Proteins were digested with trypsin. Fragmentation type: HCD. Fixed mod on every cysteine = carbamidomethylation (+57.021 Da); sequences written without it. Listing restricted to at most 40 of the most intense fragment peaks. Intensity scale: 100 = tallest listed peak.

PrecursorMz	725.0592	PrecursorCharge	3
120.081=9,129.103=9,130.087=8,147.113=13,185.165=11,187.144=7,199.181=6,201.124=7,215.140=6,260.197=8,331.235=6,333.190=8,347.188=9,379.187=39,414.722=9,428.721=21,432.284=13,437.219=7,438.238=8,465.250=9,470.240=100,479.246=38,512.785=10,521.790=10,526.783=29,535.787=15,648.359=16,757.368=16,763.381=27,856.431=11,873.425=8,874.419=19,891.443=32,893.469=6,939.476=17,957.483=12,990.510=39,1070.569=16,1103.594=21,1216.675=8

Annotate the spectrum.
y1 +K = 147.113 | y2 +L = 260.197 | y3 +A = 331.235 | y4 +T = 432.284 | y6 +TD = 648.359 | y7 +D = 763.381 | y8 +Q = 891.443 | y9 +V = 990.510 | y10 +L = 1103.594 | y11 +I = 1216.675 | b7 = 757.368 | b7 2+ = 379.187 | b8 +V = 856.431 | b8 2+ = 428.721 | b9 +T = 957.483 | b9 2+ = 479.246 | b10 +I = 1070.569 | b10 2+ = 535.787 | y1-H2O = 129.103 | y1-NH3 = 130.087 | y8-H2O = 873.425 | y8-NH3 = 874.419 | y8-H2O 2+ = 437.219 | b9-H2O = 939.476 | b9-H2O 2+ = 470.240 | b10-H2O 2+ = 526.783 | int. TI-CO = 187.144 | int. VT = 201.124 | int. TI = 215.140

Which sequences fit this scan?
PARDLGM(ox)VTILVQDTDTALK
Match probability: 99%

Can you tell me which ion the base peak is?
At m/z 470.240: b9-H2O 2+, corresponding to the first 9 residues (PARDLGMVT), charge 2+ after loss of water.